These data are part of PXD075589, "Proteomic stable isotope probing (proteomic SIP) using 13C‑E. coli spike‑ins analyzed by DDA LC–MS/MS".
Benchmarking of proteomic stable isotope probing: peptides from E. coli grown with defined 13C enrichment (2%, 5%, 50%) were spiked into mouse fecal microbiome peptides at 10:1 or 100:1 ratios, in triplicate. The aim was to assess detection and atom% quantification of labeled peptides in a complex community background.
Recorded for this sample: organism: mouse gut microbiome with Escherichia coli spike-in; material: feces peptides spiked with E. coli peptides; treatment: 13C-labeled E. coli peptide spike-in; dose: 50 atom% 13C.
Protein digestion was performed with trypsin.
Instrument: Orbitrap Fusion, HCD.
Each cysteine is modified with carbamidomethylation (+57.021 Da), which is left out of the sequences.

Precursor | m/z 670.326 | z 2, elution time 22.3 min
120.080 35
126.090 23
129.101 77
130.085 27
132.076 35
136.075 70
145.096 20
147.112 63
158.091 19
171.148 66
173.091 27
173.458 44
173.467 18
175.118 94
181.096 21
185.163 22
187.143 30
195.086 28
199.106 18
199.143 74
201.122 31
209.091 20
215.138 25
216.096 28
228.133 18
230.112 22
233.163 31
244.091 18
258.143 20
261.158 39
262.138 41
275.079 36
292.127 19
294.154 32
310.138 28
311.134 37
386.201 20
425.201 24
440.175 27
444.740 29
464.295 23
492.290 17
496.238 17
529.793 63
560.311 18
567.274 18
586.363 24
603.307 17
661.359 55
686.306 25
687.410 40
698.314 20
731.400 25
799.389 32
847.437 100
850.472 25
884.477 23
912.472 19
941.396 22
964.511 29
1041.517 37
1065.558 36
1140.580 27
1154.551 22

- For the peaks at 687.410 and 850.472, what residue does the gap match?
  Spacing 163.062 -> tyrosine (Y), residue mass 163.063.

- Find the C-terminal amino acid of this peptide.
  Arginine (R).

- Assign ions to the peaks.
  [(136.075, "immonium Y"), (158.091, "y1-NH3"), (175.118, "y1"), (275.079, "b2"), (586.363, "y5"), (687.410, "y6"), (850.472, "y7"), (964.511, "y8"), (1065.558, "y9")]

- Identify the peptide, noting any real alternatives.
  NCTNYTAQVIR
How sure: firm, 99%

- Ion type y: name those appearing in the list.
  y1, y5, y6, y7, y8 and y9.

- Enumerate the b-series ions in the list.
  b2.

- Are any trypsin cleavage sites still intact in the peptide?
  Zero.